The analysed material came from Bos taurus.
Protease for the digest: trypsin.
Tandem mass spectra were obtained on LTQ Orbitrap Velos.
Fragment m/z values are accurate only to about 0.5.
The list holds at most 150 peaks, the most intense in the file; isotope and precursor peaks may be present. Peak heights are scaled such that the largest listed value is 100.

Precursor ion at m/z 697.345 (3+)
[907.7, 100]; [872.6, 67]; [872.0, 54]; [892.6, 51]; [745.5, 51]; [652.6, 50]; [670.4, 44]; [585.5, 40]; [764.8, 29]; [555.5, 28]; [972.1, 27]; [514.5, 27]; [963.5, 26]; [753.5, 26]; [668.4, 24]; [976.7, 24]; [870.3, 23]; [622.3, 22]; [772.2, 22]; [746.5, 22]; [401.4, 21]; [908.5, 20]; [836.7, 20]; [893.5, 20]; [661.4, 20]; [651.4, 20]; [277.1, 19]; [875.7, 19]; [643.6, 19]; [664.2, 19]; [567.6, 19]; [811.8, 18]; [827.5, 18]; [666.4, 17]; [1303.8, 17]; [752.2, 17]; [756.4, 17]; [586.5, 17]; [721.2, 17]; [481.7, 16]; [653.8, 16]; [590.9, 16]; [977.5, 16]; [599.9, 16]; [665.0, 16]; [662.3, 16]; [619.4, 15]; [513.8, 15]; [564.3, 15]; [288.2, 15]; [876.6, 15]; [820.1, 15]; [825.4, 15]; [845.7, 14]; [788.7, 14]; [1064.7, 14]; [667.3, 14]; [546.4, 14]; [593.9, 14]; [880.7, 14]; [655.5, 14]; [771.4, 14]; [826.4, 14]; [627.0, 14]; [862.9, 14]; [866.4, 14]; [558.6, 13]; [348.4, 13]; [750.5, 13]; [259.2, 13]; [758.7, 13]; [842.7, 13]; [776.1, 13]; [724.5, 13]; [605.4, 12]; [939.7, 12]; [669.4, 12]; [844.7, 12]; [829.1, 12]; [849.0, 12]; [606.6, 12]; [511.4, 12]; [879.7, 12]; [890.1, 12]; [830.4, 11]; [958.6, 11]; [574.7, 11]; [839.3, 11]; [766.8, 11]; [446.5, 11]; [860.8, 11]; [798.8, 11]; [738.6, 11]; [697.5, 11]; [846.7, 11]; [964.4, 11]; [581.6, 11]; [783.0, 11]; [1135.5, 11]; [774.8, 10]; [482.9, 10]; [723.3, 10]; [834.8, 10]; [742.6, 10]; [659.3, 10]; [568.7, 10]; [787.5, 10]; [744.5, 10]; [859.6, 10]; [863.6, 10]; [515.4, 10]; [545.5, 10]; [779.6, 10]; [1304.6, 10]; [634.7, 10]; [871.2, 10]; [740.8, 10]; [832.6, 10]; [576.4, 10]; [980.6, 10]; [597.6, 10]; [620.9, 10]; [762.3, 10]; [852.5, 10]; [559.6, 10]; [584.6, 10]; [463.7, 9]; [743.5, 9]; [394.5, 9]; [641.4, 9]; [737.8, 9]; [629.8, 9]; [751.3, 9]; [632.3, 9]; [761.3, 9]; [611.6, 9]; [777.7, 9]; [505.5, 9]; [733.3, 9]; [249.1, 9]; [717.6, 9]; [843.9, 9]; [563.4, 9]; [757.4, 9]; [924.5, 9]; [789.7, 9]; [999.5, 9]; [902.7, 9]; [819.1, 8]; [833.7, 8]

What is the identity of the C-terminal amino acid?
Arginine (R).

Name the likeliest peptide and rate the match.
M[+15.9949]EASQSHPAATAFC[+57.0215]ALLLR
Assignment confidence: very high, 99%

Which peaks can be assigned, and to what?
y2 +LR = 288.2, y3 +L = 401.4, y4 +L = 514.5, y5 +A = 585.5, y6 +C[+57.0215] = 745.5, y7 +F = 892.6, y9 +TA = 1064.7, y12 +PAA = 1303.8, y12^2+ = 652.6, y13^2+ +H = 721.2, y16^2+ +SQS = 872.0, y17^2+ +A = 907.7, y18^2+ +E = 972.1, b7 = 787.5, b10^2+ +PAA = 513.8, b11^2+ +T = 564.3, b14^2+ +AFC[+57.0215] = 753.5, b16^2+ +AL = 845.7, b18^2+ +LL = 958.6, b2-H2O = 259.2, b6-H2O = 632.3, b8-H2O = 866.4, y4 isotope = 515.4, y5 isotope = 586.5, y6 isotope = 746.5, y7 isotope = 893.5, y12 isotope = 1304.6

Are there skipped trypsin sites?
No site was missed.

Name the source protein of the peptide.
Receptor for retinol uptake STRA6 (STRA6, Q0V8E7), residues 573 to 591.